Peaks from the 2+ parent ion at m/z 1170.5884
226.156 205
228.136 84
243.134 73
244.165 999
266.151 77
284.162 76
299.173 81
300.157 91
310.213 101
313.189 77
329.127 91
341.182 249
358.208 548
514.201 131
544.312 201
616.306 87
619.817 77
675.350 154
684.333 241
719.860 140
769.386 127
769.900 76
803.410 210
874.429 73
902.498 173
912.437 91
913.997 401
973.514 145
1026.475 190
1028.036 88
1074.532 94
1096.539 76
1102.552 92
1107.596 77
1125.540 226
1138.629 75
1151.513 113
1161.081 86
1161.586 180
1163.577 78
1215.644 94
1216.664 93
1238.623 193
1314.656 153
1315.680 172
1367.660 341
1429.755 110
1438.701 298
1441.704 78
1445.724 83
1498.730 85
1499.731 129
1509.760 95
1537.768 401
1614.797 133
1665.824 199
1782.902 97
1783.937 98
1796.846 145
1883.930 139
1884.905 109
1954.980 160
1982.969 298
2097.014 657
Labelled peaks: {"226.16": "y2-H2O", "228.14": "VQ internal", "243.13": "LE internal", "244.17": "y2", "299.17": "AVQ internal", "300.16": "AID internal", "341.18": "y3-NH3", "358.21": "y3", "514.20": "b5", "544.31": "y5", "619.82": "b12++", "675.35": "y6", "684.33": "b13++", "719.86": "b14++", "769.39": "b15++", "803.41": "y7", "914.00": "y17++", "973.51": "y9", "1026.48": "b10", "1028.04": "y19++", "1102.55": "y10", "1125.54": "b11", "1161.59": "precursor-H2O++", "1215.64": "y11", "1238.62": "b12", "1367.66": "b13", "1429.76": "y13", "1438.70": "b14", "1537.77": "b15", "1665.82": "b16", "1796.85": "b17", "1883.93": "b18", "1954.98": "a19", "1982.97": "b19", "2097.01": "b20"}
Interpretation: C[Pyro-carbamidomethyl]AAIDLAGRDVLEAVQMSVNPK - 70%; alternatively another sequence or form - 30%
Neutral mass: 2339.162 Da

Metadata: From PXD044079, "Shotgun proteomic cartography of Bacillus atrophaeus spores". In terms of species, the sample is from Bacillus atrophaeus ATCC 9372. The sample was digested using trypsin. The experiment used Q Exactive HF as its mass spectrometer.